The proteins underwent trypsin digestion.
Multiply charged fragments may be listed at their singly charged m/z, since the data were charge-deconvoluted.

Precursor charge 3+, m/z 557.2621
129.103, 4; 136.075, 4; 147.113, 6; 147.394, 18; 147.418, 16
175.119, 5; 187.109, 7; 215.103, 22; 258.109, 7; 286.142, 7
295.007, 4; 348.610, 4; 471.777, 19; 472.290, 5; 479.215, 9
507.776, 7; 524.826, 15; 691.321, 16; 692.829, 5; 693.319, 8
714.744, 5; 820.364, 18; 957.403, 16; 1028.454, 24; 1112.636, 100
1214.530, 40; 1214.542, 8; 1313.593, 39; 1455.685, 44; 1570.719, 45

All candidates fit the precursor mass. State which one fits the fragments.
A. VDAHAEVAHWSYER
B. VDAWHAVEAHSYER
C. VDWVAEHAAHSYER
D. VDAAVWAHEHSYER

Which one? D, VDAAVWAHEHSYER.

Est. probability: 99%
Explained peaks: 175.119 y1, 691.321 y5, 820.364 y6, 957.403 y7, 479.215 y7²⁺, 1028.454 y8, 1214.530 y9, 1313.593 y10, 692.829 y11²⁺, 1455.685 y12, 1570.719 y13, 215.103 b2, 286.142 b3, 187.109 a2, 258.109 internal-DAA, 136.075 immonium Y